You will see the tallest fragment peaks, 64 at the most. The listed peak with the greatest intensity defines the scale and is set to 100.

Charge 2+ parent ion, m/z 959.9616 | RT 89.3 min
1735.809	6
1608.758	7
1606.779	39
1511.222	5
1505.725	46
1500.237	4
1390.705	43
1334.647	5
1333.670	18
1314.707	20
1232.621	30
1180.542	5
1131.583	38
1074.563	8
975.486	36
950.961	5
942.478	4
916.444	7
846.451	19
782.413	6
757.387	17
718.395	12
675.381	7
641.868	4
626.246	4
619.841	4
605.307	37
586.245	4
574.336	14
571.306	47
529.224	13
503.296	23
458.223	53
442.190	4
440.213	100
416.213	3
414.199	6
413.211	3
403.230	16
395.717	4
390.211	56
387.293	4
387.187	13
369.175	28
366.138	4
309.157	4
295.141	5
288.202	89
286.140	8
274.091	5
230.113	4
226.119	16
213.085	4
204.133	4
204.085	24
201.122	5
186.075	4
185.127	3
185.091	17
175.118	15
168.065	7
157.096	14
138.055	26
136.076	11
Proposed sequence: SPQTN[Deamidated]GTTGVEQICVDIR (0.99)
Modified residues: deamidation on N5
Chemical formula: C78H131N23O31S
Theoretical neutral mass: 1917.9102 Da
Mass error: -0.8 ppm
Cleavages seen: 16 of 17
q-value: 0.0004
Source protein: Neuronal membrane glycoprotein M6-b (GPM6B, Q13491)
Position in protein: 173-190
Protein's organism: Homo sapiens
Neutral mass: 1917.909 Da
Stretches of unproven order: C14-V15
Assignments: 157.10: a2, 175.12: y1, 185.09: b2, 226.12: internal PQ, 230.11: internal QT, 286.14: internal GVE, 288.20: y2, 295.14: b3-H2O, 387.19: internal TGVE, 403.23: y3, 414.20: b4, 442.19: internal PQTN[Deamidated], 529.22: b5, 586.25: b6, 605.31: y5, 718.40: y6, 846.45: y7, 916.44: y17++, 950.96: p-H2O++, 975.49: y8, 1074.56: y9, 1131.58: y10, 1232.62: y11, 1333.67: y12, 1390.71: y13, 1505.73: y14, 1606.78: y15

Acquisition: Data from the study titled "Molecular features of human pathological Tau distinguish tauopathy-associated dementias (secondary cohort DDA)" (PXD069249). Source organism: Homo sapiens. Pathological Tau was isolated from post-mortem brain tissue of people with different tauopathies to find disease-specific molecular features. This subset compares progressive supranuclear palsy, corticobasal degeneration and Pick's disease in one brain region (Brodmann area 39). Experimental condition: material: brain tissue, Brodmann area 39; extract: sarkosyl-insoluble fraction; clinical group: progressive supranuclear palsy. Proteolysis: trypsin. Spectra from Q Exactive HF, fragmentation method HCD.